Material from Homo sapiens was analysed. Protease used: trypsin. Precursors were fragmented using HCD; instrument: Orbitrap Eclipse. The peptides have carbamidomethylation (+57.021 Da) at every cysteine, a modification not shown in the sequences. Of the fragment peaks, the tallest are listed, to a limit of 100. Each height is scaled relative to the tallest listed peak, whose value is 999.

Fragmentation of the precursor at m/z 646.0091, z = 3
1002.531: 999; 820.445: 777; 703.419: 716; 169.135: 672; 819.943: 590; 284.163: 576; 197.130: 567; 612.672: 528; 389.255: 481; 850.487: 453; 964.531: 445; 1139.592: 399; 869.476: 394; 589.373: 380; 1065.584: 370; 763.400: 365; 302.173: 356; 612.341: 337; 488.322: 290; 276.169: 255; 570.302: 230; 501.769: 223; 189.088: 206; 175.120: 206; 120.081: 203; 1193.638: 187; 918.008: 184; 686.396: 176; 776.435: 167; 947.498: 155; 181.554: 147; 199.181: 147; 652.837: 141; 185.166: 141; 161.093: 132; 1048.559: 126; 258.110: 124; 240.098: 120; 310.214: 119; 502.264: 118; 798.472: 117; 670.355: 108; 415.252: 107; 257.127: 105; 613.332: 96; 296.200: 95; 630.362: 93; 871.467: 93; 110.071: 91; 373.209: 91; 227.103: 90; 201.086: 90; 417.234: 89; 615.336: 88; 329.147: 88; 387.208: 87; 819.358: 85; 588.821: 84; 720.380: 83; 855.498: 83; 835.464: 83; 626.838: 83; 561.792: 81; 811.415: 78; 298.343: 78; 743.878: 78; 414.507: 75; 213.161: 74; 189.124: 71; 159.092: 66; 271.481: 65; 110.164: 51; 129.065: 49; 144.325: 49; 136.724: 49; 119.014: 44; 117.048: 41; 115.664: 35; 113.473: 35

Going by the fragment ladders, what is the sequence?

The precursor ion at m/z 646.0091 carries charge 3+, so its neutral mass is 1935.005 Da.

Series: y; read from: C-terminus; start: water plus a proton (19.018):
y1 175.120: +156.102 = R
y2 276.169: +101.049 = T
y3 389.255: +113.086 = L/I
y4 488.322: +99.067 = V
y5 589.373: +101.051 = T
y6 703.419: +114.046 = N
y7 850.487: +147.068 = F
y8 964.531: +114.044 = N
y9 1065.584: +101.053 = T
y10 1193.638: +128.054 = Q
Intact peptide (MH+) less the final y ion: 742.37 = an open gap

b fragments, read from the N-terminus, starting with one proton (1.007):
b2 189.088: +188.081 = possibly G + M, or S + T (order not shown)
b3 302.173: +113.085 = L/I
b4 415.252: +113.079 = L/I
b6 615.336: +200.084 = possibly A + E (order not shown)
b8 871.467: +256.131 = maybe Q + Q

Given the precursor mass, the b ion at 615.336 and the y ion at 1193.638 break bonds that are 128.05 apart: Q

Result: {188.081}LL{200.084}QQTNFNTVLTR, incomplete where a mass is shown. I and L are not distinguished.

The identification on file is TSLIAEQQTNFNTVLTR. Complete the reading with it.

188.081: TS, 188.080 by calculation
200.084: AE, 200.080 by calculation
Whole peptide: calculated 1935.006 Da, measured 1935.005.

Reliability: 0.99
Interpreted peaks: y1+ 175.120; y2+ 276.169; y3+ 389.255; y4+ 488.322; y5+ 589.373; y6+ 703.419; y7+ 850.487; y8+ 964.531; y9+ 1065.584; y10+ 1193.638; y16++ 918.008; b2+ 189.088; b3+ 302.173; b4+ 415.252; b6+ 615.336; b8+ 871.467; y6-NH3+ 686.396; y7-NH3++ 417.234; y8-NH3+ 947.498; y9-NH3+ 1048.559; y10-NH3++ 588.821; y11-NH3++ 652.837; b3-H2O+ 284.163; a2+ 161.093; int AEQ 329.147; F immonium 120.081
Further peaks fit a co-eluting peptide: VPVLSWIHPESQATITR (3+), giving b2+ 197.130; b3+ 296.200; y7+ 776.435; y9+ 1002.531; y10+ 1139.592